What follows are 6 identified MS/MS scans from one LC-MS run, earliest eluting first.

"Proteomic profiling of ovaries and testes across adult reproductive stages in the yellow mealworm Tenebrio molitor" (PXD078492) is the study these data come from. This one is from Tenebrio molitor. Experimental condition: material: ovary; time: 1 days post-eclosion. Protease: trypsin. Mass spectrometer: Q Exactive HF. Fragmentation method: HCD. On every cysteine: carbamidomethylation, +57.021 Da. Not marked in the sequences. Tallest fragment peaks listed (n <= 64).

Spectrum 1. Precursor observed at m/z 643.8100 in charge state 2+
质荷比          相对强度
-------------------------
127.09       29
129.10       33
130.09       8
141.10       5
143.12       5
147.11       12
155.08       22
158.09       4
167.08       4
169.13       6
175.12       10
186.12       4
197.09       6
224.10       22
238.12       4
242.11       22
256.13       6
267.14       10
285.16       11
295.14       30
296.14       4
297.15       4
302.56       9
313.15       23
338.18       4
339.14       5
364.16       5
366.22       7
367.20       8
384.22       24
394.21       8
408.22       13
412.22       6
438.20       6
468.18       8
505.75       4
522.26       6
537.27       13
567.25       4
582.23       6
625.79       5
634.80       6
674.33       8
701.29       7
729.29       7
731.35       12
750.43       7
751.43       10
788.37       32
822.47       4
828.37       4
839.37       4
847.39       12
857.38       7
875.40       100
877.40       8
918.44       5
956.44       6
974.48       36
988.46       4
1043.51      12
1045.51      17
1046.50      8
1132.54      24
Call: GPSAVSGGHEGGFK, probability 99%
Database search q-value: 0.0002; From protein: Uncharacterized protein (GEV33_011196, A0A8J6HBY8); Organism: Tenebrio molitor
Ion assignments:
y1	147.11
y4	408.22
y5	537.27
y6	674.33
y7	731.35
y8	788.37
y9	875.40
y9²⁺	438.20
y10	974.48
y11	1045.51
y12	1132.54
b2	155.08
b3	242.11
b4	313.15
b5	412.22
y1-H2O	129.10
y1-NH3	130.09
y9-H2O	857.38
b3-H2O	224.10
b4-H2O	295.14
b5-H2O	394.21
a2	127.09
a4	285.16
a5	384.22
parent-H2O²⁺	634.80
int PSA	256.13
int SGGH	339.14

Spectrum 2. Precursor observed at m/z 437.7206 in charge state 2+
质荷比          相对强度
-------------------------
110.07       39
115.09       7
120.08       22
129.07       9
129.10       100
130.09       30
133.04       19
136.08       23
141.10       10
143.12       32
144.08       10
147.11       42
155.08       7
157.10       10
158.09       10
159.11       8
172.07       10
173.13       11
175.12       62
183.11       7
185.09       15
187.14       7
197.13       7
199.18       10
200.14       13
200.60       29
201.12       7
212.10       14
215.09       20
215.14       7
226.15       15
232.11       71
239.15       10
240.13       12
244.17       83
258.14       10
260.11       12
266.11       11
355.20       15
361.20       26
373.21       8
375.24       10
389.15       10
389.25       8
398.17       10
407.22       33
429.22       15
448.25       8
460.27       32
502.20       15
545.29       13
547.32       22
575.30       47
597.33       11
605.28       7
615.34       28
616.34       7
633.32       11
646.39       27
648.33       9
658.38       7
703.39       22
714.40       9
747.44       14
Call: CVELEPK, probability 99%
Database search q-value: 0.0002; From protein: Mothers against decapentaplegic homolog (GEV33_003281, A0A8J6HRH8); Organism: Tenebrio molitor
Ion assignments:
y1	147.11
y2	244.17
y3	373.21
y5	615.34
y6	714.40
b2	260.11
b3	389.15
y1-H2O	129.10
y1-NH3	130.09
y2-H2O	226.15
y3-H2O	355.20
y5-H2O	597.33
a1	133.04
a2	232.11

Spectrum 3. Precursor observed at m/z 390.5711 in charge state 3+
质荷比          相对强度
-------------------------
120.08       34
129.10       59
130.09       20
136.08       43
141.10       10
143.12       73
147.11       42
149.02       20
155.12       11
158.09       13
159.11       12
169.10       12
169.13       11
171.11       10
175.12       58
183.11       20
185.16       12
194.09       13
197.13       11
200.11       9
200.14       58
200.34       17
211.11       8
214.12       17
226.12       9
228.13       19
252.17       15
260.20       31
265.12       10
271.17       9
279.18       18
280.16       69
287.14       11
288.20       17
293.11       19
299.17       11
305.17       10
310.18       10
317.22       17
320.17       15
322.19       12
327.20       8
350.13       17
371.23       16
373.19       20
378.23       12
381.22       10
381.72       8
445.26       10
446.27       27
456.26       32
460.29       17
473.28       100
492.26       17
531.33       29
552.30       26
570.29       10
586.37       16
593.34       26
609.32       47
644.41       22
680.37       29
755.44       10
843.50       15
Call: VNLAQLAANKK, probability 90%
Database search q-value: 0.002; From protein: Peroxiredoxin-5 (GEV33_002862, A0A8J6HSB9); Organism: Tenebrio molitor
Ion assignments:
y1	147.11
y4	460.29
y5	531.33
y6	644.41
y8	843.50
b2	214.12
b3	327.20
y1-H2O	129.10
y1-NH3	130.09
y7-NH3	755.44
y7-NH3²⁺	378.23
b3-NH3	310.18

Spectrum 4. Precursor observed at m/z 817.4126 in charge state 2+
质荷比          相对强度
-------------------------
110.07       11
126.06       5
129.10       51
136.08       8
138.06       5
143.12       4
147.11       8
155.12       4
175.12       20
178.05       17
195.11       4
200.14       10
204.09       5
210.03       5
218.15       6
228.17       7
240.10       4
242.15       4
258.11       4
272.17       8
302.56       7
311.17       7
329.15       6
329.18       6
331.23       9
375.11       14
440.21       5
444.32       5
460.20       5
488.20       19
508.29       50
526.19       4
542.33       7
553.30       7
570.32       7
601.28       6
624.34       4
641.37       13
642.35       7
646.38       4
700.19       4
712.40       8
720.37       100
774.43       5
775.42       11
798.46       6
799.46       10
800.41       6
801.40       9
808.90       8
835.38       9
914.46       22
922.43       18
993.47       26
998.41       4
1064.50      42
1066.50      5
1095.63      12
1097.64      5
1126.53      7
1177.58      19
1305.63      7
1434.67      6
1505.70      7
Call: KAEQLAASDPDYGLR, probability 99%
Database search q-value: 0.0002; From protein: Catalase core domain-containing protein (GEV33_012579, A0A8J6H8U8); Organism: Tenebrio molitor
Ion assignments:
y1	175.12
y4	508.29
y6	720.37
y7	835.38
y8	922.43
y9	993.47
y10	1064.50
y11	1177.58
y12	1305.63
y13	1434.67
y14	1505.70
b2	200.14
b3	329.18
b5	570.32
b6	641.37
b7	712.40
b9	914.46
b11	1126.53
b3-H2O	311.17
b4-NH3	440.21
b5-NH3	553.30
b6-NH3	624.34
a5	542.33
parent-NH3²⁺	808.90
int EQ-H2O	240.10
int QL	242.15
int EQ	258.11
int AEQ	329.15
immonium Y	136.08

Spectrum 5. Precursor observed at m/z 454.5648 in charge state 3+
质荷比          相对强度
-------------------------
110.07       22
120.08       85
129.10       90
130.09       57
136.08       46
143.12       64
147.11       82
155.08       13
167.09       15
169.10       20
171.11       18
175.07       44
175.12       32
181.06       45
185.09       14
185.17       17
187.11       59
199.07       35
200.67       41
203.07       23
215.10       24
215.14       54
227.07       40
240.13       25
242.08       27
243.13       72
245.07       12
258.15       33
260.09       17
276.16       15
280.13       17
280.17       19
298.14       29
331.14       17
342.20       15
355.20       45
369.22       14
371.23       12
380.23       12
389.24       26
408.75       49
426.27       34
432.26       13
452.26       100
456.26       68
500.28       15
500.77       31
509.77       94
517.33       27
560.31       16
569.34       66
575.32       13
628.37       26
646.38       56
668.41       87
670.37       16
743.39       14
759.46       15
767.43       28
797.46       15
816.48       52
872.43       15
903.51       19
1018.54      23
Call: EDVDSGLEKLEK, probability 99%
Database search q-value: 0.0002
Ion assignments:
y1	147.11
y2	276.16
y3	389.24
y4	517.33
y5	646.38
y6	759.46
y6²⁺	380.23
y7	816.48
y7²⁺	408.75
y8	903.51
y8²⁺	452.26
y9	1018.54
y9²⁺	509.77
b2	245.07
y1-H2O	129.10
y1-NH3	130.09
y2-H2O	258.15
y3-H2O	371.23
y5-H2O	628.37
y9-H2O²⁺	500.77
b2-H2O	227.07
int DSG-H2O	242.08
int DSG	260.09

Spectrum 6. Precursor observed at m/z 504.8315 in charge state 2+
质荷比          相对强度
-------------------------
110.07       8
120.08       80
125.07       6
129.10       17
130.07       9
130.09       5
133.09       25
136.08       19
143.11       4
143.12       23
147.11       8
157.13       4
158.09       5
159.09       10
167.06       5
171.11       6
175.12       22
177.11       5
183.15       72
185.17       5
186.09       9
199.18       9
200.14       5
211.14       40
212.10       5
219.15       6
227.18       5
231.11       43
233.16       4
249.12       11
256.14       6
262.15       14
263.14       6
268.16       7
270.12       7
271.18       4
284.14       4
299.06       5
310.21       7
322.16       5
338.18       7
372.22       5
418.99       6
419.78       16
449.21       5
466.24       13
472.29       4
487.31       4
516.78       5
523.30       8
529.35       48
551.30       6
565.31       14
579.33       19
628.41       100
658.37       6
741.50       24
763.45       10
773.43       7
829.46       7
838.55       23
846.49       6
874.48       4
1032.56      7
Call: GLPIVGAILR, probability 99%
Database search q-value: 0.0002
Ion assignments:
y1	175.12
y5	529.35
y6	628.41
y7	741.50
y8	838.55
y8²⁺	419.78
b2	171.11
b3	268.16
y1-NH3	158.09
y2-NH3	271.18
a2	143.12
int PIV	310.21